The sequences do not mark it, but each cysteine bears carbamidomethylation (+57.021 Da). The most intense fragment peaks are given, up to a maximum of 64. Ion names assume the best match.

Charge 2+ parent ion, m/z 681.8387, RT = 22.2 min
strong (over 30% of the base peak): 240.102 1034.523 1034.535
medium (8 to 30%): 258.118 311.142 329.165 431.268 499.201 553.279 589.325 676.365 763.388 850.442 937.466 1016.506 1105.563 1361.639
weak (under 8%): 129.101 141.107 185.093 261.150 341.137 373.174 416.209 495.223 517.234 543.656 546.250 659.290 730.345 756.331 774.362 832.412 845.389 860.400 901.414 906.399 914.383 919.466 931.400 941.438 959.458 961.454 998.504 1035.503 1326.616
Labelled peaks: 431.268 (y4), 589.325 (y6 +AS), 676.365 (y7 +S), 763.388 (y8 +S), 850.442 (y9 +S), 937.466 (y10 +S), 1034.523 (y11 +P), 1105.563 (y12 +A), 553.279 (y12(2+)), 832.412 (y9-H2O), 919.466 (y10-H2O), 1016.506 (y11-H2O), 240.102 (b2-H2O), 311.142 (b3-H2O), 495.223 (b5-H2O), 756.331 (b8-H2O), 914.383 (b10-H2O), 185.093 (int(PS))
Best hit: EQAPSSSSASGLNK
Confidence: near certain
PTMs: none
Formula: C54H91N17O24
Theoretical neutral mass: 1361.6423 Da
Share of listed intensity explained: 63%
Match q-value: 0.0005

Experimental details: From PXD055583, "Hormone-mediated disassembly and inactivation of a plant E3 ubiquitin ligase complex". Derived from Arabidopsis thaliana. Proteolysis was carried out with trypsin. Tandem mass spectra were obtained on TripleTOF 5600.